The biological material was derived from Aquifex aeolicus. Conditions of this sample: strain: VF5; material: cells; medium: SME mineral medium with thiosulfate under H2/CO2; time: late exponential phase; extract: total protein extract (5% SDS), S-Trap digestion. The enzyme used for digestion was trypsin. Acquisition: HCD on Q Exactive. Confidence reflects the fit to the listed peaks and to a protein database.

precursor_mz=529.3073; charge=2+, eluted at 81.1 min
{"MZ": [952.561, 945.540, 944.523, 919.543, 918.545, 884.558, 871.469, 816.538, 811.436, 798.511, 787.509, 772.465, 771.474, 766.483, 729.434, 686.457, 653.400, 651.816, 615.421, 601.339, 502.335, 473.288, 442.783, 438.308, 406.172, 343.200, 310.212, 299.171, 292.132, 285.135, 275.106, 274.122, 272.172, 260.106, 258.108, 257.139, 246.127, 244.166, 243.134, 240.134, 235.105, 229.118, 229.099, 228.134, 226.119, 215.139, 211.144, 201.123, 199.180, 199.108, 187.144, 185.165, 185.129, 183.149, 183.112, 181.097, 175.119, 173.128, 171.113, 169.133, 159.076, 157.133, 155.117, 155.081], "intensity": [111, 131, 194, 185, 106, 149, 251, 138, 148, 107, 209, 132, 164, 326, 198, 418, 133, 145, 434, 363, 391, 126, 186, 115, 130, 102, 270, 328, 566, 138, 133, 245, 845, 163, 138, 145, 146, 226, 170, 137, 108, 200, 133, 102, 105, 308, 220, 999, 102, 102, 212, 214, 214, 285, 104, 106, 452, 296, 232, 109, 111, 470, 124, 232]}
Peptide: ISQKPIVC(+57.02)I
Confidence in the match: almost certain, 98%
Not ruled out: n/a
Chemical formula: C47H84N12O13S; Precursor error: -0.1 ppm; Share of listed intensity explained: 26%; Bond coverage: 5 of 8; Protein: Thiamine-phosphate synthase 1 (thiE1, O66833); Neutral mass: 1056.600 Da; Cleavage: one end was not made by the enzyme
Peaks accounted for:
  201.123 b2
  292.132 y2
  601.339 y5
  766.483 b7
  173.128 a2
  310.212 internal-PIV
  274.122 y2-H2O
  729.434 y6
  944.523 y8
  438.308 internal-KPIV
  183.112 b2-H2O